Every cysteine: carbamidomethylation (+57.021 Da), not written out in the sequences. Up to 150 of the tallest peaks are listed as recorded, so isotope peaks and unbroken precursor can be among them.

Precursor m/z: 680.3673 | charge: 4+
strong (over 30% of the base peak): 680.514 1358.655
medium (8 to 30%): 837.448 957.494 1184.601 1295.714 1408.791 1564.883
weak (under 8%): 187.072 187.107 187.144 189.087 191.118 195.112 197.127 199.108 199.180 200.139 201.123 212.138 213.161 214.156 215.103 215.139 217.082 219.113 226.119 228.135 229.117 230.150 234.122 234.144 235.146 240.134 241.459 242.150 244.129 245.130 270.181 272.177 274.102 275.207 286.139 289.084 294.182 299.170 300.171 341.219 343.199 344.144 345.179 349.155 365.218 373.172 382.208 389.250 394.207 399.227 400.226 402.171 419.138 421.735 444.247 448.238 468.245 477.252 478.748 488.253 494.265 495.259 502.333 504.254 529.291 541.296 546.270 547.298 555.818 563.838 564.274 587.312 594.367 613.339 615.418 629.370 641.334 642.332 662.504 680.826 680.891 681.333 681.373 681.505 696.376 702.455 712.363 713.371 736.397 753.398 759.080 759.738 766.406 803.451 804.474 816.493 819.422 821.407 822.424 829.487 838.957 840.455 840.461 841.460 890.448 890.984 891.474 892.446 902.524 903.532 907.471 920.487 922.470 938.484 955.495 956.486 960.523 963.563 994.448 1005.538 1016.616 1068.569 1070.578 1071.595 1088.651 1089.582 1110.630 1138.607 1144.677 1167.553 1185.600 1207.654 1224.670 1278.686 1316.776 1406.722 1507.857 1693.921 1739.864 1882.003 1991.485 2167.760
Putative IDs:
#1 VDKTPPAGATSEGVLANFFNSLLNKK	almost certain
Elemental formula: C122H196N32O38
Calculated monoisotopic mass: 2717.4388 Da
Error: +0.5 ppm
Share of listed intensity explained: 32%
Cleavages seen: 22 of 25
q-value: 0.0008
Source protein: Dynein light intermediate chain (NEMVEDRAFT_v1g40628, A7RRH9)
Species: Nematostella vectensis
Residues whose order the peaks leave open: V1-D2, P6-A7
Assignments: 187.107 -> a(2); 215.103 -> b(2); 226.119 -> int. PAG; 270.181 -> int. GVL; 274.102 -> int. SEG; 275.207 -> y(2); 286.139 -> int. EGV; 299.170 -> int. LAN; 341.219 -> int. LLN; 343.199 -> b(3); 345.179 -> int. DKT; 373.172 -> int. SEGV; 389.250 -> y(3); 394.207 -> int. PPAGA; 399.227 -> int. EGVL; 444.247 -> b(4); 495.259 -> int. PPAGAT; 502.333 -> y(4); 504.254 -> b(11)-H2O^2+; 541.296 -> b(5); 547.298 -> y(9)-NH3^2+; 555.818 -> y(9)^2+; 615.418 -> y(5); 696.376 -> y(12)-NH3^2+; 702.455 -> y(6); 712.363 -> b(15)^2+; 759.080 -> y(22)^3+; 766.406 -> b(8); 816.493 -> y(7); 819.422 -> b(9)-H2O; 837.448 -> b(9); 838.957 -> y(15)-NH3^2+; 890.984 -> y(16)^2+; 920.487 -> b(10)-H2O; 938.484 -> b(10); 963.563 -> y(8); 1005.538 -> y(19)^2+; 1089.582 -> y(21)^2+; 1110.630 -> y(9); 1207.654 -> y(10)-NH3; 1224.670 -> y(10); 1278.686 -> y(11)-NH3; 1295.714 -> y(11); 1406.722 -> b(15)-NH3; 1408.791 -> y(12); 1507.857 -> y(13); 1564.883 -> y(14); 1693.921 -> y(15); 1882.003 -> y(17)

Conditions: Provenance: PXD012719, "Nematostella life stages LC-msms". Species sampled: Nematostella vectensis. Cleaved with trypsin. Acquired on Q Exactive. Fragments with a clear isotope pattern were recalculated as singly charged ions.